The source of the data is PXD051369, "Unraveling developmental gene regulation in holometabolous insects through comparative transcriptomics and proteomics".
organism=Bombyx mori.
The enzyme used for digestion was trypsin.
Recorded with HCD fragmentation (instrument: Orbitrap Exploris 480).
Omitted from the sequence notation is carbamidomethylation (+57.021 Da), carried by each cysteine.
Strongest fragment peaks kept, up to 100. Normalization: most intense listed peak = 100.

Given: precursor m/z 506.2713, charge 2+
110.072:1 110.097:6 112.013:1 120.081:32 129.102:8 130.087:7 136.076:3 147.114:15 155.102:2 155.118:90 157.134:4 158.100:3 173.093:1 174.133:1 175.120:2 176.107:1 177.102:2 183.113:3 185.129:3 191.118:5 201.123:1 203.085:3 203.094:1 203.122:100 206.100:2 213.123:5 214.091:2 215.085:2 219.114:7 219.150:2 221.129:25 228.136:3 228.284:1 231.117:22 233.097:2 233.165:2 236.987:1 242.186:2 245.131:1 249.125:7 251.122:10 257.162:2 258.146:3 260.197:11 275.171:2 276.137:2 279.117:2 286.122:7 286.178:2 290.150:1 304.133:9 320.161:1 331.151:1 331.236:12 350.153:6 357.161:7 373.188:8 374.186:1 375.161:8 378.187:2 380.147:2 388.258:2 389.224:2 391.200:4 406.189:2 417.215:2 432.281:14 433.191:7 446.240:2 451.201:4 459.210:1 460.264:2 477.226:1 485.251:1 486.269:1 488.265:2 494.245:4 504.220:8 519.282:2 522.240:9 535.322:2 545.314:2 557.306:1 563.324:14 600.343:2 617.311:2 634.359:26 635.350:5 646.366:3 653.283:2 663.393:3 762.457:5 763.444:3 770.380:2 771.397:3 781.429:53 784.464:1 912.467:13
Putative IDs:
1. VMFAMTAIK (99%)
Mods: none | Monoisotopic mass: 1010.5293 Da | Precursor mass error: -1.2 ppm | Share of listed intensity explained: 57% | Bond coverage: 8 of 8 | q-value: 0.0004 | Observed mass: 1010.528 Da | Order not shown by the fragments: none
What each peak is:
120.081 imm F
129.102 y1-H2O
130.087 y1-NH3
147.114 y1
157.134 int(AI-CO)
173.093 int(TA)
185.129 int(AI)
191.118 int(FA-CO)
203.085 int(AM)
203.122 a2
215.085 int(MT-H2O)
219.114 int(FA)
231.117 b2
233.097 int(MT)
242.186 y2-H2O
251.122 int(MF-CO)
260.197 y2
279.117 int(MF)
286.122 int(AMT-H2O)
286.178 int(TAI)
304.133 int(AMT)
331.236 y3
350.153 int(MFA)
378.187 b3
417.215 int(MTAI)
432.281 y4
451.201 int(FAMT)
545.314 y5-H2O
563.324 y5
634.359 y6
781.429 y7
912.467 y8